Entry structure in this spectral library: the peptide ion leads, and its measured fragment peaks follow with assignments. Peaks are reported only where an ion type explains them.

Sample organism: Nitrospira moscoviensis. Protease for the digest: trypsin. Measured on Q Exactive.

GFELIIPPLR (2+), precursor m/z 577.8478
84.045 (111) = imm. E-18,
86.097 (1000) = imm. L/I,
120.080 (423) = imm. F,
175.119 (200) = y1,
177.101 (353) = a2,
205.096 (407) = b2,
334.138 (288) = b3,
447.219 (96) = b4,
482.306 (491) = y4,
595.386 (297) = y5,
708.467 (125) = y6
Assignment confidence: 0.99

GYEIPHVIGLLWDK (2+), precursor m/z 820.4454
129.101 (485) = y1-18,
130.086 (199) = y1-17,
136.075 (470) = imm. Y,
147.112 (212) = y1,
159.091 (298) = imm. W,
183.148 (144) = internal IP-28,
193.096 (972) = a2,
211.143 (140) = internal IP,
221.091 (1000) = b2,
235.119 (544) = internal PH,
262.139 (303) = y2,
334.186 (213) = internal PHV,
350.134 (449) = b3,
448.217 (204) = y3,
540.814 (158) = y9^2+,
589.340 (213) = y10^2+,
617.375 (143) = internal PHVIGL,
844.491 (129) = y7,
943.561 (177) = y8,
1177.658 (219) = y10
Assignment confidence: 0.99

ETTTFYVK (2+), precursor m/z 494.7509
72.081 (872) = imm. V,
74.060 (1000) = imm. T,
84.045 (488) = imm. E-18,
84.081 (634) = imm. K-17,
102.055 (242) = a1,
120.081 (763) = imm. F,
129.102 (687) = y1-18,
130.086 (628) = y1-17,
136.075 (432) = imm. Y,
147.112 (964) = y1,
203.103 (188) = a2,
213.085 (404) = b2-18,
246.180 (493) = y2,
409.241 (463) = y3,
556.313 (222) = y4,
657.350 (276) = y5
Assignment confidence: 0.99

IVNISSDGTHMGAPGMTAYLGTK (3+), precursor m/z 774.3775
185.164 (1000) = a2,
200.138 (368) = internal NI-28,
213.159 (453) = b2,
214.118 (120) = internal VN,
228.133 (97) = internal NI,
248.159 (92) = y2,
287.171 (47) = y3-18,
305.181 (268) = y3,
327.201 (473) = b3,
418.265 (185) = y4,
519.769 (66) = y10^2+,
581.324 (161) = y5,
652.363 (81) = y6,
717.848 (64) = y14^2+,
753.411 (104) = y7,
796.880 (45) = y16^2+,
797.389 (61) = y16^2+ iso1,
897.909 (63) = y18^2+,
932.911 (42) = y19-17^2+,
941.431 (160) = y19^2+,
1038.523 (458) = y10,
1054.988 (73) = y21^2+,
1109.562 (51) = y11,
1166.578 (280) = y12,
1297.619 (134) = y13,
1434.671 (40) = y14
Assignment confidence: 0.99